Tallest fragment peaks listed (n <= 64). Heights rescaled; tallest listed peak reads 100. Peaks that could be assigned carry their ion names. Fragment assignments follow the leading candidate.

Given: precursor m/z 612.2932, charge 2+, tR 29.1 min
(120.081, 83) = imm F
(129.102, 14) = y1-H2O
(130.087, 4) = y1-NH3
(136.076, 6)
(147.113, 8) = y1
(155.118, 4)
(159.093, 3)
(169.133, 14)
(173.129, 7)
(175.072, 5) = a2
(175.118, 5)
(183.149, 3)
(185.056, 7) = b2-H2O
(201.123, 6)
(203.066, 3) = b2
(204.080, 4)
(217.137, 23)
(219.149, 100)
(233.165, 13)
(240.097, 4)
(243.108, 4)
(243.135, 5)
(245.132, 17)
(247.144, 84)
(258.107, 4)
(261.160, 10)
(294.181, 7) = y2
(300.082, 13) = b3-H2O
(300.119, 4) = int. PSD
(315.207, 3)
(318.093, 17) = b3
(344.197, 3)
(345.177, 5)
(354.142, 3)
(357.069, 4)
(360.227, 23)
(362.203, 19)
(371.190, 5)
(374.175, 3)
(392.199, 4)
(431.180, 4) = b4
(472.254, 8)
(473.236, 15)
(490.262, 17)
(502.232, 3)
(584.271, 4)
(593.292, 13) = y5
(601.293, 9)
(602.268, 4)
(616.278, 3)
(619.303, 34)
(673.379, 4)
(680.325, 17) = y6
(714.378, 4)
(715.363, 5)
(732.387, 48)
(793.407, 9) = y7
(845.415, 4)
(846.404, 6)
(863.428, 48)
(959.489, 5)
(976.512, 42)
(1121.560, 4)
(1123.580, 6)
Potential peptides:
* DSDLLSPSDFK	almost certain
Chemical formula: C53H82N12O21
Theoretical neutral mass: 1222.5717 Da
Error: +0.1 ppm
Backbone bonds with an ion: 7 of 10
From protein: Mannan-binding lectin serine protease 1 (MASP1, P48740)
Residues: 505-515
Precursor neutral mass: 1222.572 Da

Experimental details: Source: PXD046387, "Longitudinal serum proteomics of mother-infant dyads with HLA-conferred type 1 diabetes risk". Species sampled: Homo sapiens. Conditions of this sample: material: serum; clinical group: HLA-conferred type 1 diabetes risk. Protease: trypsin. MS2 spectra: HCD, acquired on Q Exactive HF.